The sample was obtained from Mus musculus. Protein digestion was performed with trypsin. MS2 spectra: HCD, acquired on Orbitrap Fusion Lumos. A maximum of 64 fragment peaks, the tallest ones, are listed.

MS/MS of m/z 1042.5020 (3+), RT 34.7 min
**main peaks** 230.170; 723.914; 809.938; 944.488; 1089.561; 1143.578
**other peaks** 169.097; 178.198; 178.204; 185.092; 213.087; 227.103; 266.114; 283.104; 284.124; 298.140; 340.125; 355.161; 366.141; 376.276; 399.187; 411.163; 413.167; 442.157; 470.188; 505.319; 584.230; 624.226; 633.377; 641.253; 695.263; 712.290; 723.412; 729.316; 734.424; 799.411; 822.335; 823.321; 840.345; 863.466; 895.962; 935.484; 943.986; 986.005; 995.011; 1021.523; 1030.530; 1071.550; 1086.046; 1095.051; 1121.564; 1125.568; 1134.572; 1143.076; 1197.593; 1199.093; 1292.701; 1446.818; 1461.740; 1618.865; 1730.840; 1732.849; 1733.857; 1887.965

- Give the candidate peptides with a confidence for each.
  DPAEGNGAQPEATPGDGDK(tmt)PEETQEK(tmt) [almost certain]

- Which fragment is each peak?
  int PA: 169.097
a2: 185.092
b2: 213.087
int PE: 227.103
whole tag: 230.170
b3-H2O: 266.114
b3: 284.124
int PAE: 298.140
int QPE: 355.161
y1: 376.276
int PEAT: 399.187
b4: 413.167
int PGDGD: 442.157
b5: 470.188
y2: 505.319
b6: 584.230
b7-NH3: 624.226
y3: 633.377
b7: 641.253
b8-NH3: 695.263
b8: 712.290
y8^2+: 723.914
y4: 734.424
int PGDGDK(tmt): 799.411
y10^2+: 809.938
b9-H2O: 822.335
b9-NH3: 823.321
b9: 840.345
y5: 863.466
y12^2+: 895.962
y13-H2O^2+: 935.484
y13^2+: 944.488
y14-H2O^2+: 986.005
y14^2+: 995.011
y15-H2O^2+: 1021.523
y15^2+: 1030.530
y7-H2O: 1071.550
y16-H2O^2+: 1086.046
y7: 1089.561
y16^2+: 1095.051
y17-H2O^2+: 1134.572
y17^2+: 1143.578
y18-NH3^2+: 1199.093
y8: 1446.818
y10: 1618.865
y13: 1887.965

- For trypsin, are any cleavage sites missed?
  No.

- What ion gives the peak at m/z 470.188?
  The annotation at m/z 470.188 is b5, which stands for the first 5 residues (DPAEG), charge 1+.

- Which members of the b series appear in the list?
  b2, b3, b4, b5, b6, b7, b8 and b9.

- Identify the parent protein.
  Neutral alpha-glucosidase AB (Ganab, Q8BHN3), residues 192 to 217.